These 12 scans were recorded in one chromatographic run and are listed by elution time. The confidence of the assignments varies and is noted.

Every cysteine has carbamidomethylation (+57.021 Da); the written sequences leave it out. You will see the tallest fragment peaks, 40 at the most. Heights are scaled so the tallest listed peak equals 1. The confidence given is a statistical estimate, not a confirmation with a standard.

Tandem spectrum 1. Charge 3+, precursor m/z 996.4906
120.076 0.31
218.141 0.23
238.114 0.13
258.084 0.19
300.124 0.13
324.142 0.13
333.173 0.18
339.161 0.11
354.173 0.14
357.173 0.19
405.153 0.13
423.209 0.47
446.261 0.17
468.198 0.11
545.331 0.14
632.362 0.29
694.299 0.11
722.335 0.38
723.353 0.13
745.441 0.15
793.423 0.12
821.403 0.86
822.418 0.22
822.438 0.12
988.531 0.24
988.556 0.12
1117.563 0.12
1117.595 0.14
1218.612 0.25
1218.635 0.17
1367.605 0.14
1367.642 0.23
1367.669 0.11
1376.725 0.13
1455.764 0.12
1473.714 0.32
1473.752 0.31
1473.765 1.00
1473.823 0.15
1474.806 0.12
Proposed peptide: GGNAVWHVPCFAAFPSATENELSVLDAK, highly likely
Calculated monoisotopic mass: 2986.4283 Da
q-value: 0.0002
Order not shown by the fragments: G1-A4, V5-H7, P9-A13, P15-A17, N20-E21, D26-K28
Interpreted peaks:
300.124,b4
333.173,y3
357.173,int. NEL
446.261,y4
545.331,y5
632.362,y6
694.299,int. PCFAAF
722.335,b7
745.441,y7
821.403,b8
988.531,y9
1117.563,y10
1218.612,y11
1367.642,b13
1473.752,y14

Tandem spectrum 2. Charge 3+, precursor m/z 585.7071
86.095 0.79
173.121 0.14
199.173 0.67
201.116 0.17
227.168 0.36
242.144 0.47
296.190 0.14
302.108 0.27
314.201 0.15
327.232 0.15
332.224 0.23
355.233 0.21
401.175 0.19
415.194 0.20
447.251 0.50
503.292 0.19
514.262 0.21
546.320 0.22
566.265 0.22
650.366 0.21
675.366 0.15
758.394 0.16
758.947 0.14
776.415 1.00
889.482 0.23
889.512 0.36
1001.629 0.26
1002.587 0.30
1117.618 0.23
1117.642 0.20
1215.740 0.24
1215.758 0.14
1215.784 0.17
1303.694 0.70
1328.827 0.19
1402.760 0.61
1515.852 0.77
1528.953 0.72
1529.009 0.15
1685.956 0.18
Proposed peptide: LLSLITLNCIILLKK, highly likely
Calculated monoisotopic mass: 1754.1103 Da
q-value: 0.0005
Order not shown by the fragments: S3-L4, T6-L7, N8-K15
Interpreted peaks:
86.095,imm(L/I)
1001.629,y8
1215.758,y10
1328.827,y11
1528.953,y13

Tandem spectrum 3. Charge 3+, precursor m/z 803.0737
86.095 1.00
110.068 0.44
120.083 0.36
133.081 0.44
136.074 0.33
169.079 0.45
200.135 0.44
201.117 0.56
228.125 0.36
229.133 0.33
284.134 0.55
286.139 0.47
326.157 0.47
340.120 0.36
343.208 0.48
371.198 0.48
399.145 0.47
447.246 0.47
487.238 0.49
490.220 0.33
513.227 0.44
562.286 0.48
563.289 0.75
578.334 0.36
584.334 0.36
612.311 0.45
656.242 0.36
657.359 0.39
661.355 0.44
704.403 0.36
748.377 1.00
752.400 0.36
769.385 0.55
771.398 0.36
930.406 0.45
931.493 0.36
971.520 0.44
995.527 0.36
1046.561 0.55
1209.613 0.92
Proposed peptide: NAASLSADGALNLYNALSVATNEK, about even
Interpreted peaks:
86.095,imm(L/I)
136.074,imm(Y)
229.133,a3
562.286,y5
661.355,y6
748.377,y7
1046.561,y10
1209.613,y11

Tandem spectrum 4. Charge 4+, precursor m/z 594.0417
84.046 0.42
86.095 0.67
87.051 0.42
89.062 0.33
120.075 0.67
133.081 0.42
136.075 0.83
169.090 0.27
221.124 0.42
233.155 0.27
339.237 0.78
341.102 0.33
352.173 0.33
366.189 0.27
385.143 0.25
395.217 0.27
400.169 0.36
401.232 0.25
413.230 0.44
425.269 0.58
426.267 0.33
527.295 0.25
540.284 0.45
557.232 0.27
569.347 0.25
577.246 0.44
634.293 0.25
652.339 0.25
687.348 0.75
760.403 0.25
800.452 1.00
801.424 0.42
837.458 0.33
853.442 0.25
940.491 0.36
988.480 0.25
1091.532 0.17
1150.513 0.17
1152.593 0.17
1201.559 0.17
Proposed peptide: LGPVYTDQNYAGFFIFDHLR, highly likely
Calculated monoisotopic mass: 2372.1590 Da
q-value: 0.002
Order not shown by the fragments: L1-N9, Y10-F14, H18-R20
Interpreted peaks:
84.046,imm(Q-NH3)
86.095,imm(L/I)
136.075,imm(Y)
425.269,y3
540.284,y4
687.348,y5
800.452,y6
988.480,b9
1091.532,b19-NH3^2

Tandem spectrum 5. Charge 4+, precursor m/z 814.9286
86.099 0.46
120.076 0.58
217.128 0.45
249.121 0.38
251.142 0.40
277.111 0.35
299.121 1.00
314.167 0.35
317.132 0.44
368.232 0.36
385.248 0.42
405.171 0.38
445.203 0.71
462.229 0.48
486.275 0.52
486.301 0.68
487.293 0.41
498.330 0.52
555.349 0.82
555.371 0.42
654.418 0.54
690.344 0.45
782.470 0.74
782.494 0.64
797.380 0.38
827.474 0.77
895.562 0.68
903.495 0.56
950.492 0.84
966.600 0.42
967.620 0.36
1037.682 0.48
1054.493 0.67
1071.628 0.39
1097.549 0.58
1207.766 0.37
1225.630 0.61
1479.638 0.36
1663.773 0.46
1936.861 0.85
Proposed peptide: LHQQLDDMHETMIASEGIGLAAIQVGLPLR, highly likely
Calculated monoisotopic mass: 3255.6744 Da
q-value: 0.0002
Order not shown by the fragments: L1-M12, I13-A14, S15-G17, G19-A21, L27-R30
Interpreted peaks:
86.099,imm(L/I)
368.232,y3-NH3
498.330,y4
555.371,y5
654.418,y6
782.494,y7
895.562,y8
966.600,y9
1207.766,y12
1479.638,b12
1663.773,b14
1936.861,b17

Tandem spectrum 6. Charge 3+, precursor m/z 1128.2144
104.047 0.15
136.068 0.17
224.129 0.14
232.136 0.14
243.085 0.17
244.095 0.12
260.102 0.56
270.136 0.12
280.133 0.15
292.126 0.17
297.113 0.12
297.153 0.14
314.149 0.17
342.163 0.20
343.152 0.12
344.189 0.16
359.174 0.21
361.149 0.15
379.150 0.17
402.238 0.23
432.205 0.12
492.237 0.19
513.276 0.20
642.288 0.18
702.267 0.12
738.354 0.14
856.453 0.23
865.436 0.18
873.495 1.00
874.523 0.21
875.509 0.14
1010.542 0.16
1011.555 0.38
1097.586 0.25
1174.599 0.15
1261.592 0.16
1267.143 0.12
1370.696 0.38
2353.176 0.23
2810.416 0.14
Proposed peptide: MQVSQYLYKNAQSIWGDCISHPFVQGIGR, about even / MQVSQYLYQNAQSIWGDCISHPFVQGIGR, about even
The fragments do not clearly separate these candidates.
Interpreted peaks, assuming the first:
260.102,b2
359.174,b3
513.276,y5-NH3
856.453,y8-NH3
873.495,y8
1010.542,y9
1097.586,y10
1267.143,y22^2
1370.696,y12
2353.176,y21-NH3

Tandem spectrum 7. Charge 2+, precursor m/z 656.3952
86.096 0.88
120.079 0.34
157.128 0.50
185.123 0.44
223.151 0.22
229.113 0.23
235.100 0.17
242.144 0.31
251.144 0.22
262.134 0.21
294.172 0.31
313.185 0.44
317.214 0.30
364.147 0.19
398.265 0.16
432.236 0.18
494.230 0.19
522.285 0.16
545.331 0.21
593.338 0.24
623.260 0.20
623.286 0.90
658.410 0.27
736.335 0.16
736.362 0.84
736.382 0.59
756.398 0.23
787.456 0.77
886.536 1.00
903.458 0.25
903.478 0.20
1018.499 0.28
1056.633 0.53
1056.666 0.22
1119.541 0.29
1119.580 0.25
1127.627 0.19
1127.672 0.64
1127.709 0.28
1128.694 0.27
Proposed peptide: AIAGLVEILDGLK, almost certain
Calculated monoisotopic mass: 1310.7810 Da
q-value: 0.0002
Order not shown by the fragments: A1-I2, L9-D10, G11-K13
Interpreted peaks:
86.096,imm(L/I)
313.185,b4
317.214,y3
545.331,y5
658.410,y6
787.456,y7
886.536,y8
1056.633,y10
1127.672,y11

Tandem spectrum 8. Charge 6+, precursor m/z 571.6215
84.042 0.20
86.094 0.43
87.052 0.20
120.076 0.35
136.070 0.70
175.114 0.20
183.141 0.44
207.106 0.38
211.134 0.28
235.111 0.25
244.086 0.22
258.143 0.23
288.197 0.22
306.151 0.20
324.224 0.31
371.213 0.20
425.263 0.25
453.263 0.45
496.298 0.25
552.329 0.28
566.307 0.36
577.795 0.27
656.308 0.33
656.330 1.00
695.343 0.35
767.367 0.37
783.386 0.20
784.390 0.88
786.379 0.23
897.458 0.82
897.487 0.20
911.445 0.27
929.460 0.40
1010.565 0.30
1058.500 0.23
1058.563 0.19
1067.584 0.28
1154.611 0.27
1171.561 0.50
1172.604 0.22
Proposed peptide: APHFLESFQNYAPLLEVNEASGLLQCAHLR, highly likely
Calculated monoisotopic mass: 3423.7034 Da
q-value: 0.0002
Order not shown by the fragments: A1-H3, F4-L5, S7-F8, Q9-N10, Y11-A20, H28-R30
Interpreted peaks:
86.094,imm(L/I)
258.143,int. SGL
306.151,b3
425.263,y3
496.298,y4
566.307,b5
656.330,y5
695.343,b6
767.367,y6-NH3
784.390,y6
897.458,y7
911.445,b8-H2O
929.460,b8
1010.565,y8
1067.584,y9
1154.611,y10
1171.561,b10

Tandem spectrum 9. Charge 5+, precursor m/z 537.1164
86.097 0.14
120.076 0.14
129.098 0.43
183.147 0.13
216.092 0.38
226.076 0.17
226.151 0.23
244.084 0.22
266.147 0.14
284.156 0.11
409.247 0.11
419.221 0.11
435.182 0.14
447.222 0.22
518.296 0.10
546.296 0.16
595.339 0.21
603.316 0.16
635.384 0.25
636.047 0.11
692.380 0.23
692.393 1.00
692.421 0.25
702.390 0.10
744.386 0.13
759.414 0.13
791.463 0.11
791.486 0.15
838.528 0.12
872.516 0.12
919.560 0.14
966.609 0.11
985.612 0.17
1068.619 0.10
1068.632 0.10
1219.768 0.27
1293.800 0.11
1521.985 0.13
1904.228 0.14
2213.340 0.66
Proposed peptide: NEPKPLVFNIIRDIIKVPSVYVK, highly likely
Calculated monoisotopic mass: 2680.5680 Da
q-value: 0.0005
Order not shown by the fragments: N1-E2, P3-K4, P5-V7, F8-I15, S19-V20, Y21-K23
Interpreted peaks:
86.097,imm(L/I)
409.247,y3
447.222,int. PSVY
546.296,int. PSVYV
595.339,y5
635.384,y16^3
692.393,y6
791.463,y7
919.560,y8
1219.768,y21^2
2213.340,y19

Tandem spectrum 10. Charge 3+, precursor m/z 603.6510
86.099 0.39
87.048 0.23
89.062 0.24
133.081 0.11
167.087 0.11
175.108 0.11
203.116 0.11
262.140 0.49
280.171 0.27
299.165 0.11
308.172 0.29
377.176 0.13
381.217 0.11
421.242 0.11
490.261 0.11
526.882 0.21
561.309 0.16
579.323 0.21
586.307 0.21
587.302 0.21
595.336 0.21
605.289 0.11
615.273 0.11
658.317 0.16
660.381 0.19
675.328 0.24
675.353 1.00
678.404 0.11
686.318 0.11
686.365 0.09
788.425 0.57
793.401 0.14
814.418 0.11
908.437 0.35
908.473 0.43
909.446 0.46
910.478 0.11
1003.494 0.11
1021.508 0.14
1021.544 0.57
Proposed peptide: YVLQGNLEPTRLYDK, highly likely
Calculated monoisotopic mass: 1807.9468 Da
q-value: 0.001
Order not shown by the fragments: Y1-G5, E8-Y13, D14-K15
Interpreted peaks:
86.099,imm(L/I)
262.140,y2
561.309,b5
675.353,b6
1021.544,y8

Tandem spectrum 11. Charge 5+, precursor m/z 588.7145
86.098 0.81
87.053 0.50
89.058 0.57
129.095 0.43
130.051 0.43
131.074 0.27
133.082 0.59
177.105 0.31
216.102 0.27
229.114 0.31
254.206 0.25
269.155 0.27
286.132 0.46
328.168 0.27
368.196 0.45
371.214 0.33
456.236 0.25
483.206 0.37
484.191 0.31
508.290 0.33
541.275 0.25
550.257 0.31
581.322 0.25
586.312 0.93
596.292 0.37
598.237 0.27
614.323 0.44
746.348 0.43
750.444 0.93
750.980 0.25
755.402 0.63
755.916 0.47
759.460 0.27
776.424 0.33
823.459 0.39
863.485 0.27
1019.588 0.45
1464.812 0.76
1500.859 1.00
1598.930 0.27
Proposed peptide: GGSIADIIQEGWNVPNRIPYASELLVK, about even
Interpreted peaks:
86.098,imm(L/I)
368.196,b5-H2O
596.292,b7-H2O
614.323,b7
750.444,y13^2
759.460,y7
1019.588,y9
1598.930,y14

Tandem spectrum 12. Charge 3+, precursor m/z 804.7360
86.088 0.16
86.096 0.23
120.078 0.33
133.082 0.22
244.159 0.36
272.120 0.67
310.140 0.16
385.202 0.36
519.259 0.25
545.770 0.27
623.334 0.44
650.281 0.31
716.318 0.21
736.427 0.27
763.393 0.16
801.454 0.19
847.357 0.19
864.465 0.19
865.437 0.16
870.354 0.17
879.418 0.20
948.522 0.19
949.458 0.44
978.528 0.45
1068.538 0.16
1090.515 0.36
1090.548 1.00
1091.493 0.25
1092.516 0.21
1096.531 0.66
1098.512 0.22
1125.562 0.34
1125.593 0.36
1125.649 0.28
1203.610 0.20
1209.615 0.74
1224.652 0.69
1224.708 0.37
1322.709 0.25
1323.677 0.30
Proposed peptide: KVLCDFDAFLLPETLMSGMPK, highly likely
Calculated monoisotopic mass: 2411.1939 Da
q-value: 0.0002
Order not shown by the fragments: K1-F6, D7-A8, P12-M16, S17-K21
Interpreted peaks:
86.096,imm(L/I)
519.259,y5
545.770,y10^2
763.393,b6
949.458,b8
1090.515,y10
1096.531,b9
1203.610,y11
1209.615,b10
1322.709,b11

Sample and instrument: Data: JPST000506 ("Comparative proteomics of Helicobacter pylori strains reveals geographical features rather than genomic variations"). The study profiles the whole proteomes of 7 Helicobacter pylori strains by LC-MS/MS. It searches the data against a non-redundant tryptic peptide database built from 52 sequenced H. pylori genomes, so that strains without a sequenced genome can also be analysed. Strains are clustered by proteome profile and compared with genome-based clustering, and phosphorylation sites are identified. Conditions of this sample: organism: Helicobacter pylori. The digesting enzyme was trypsin.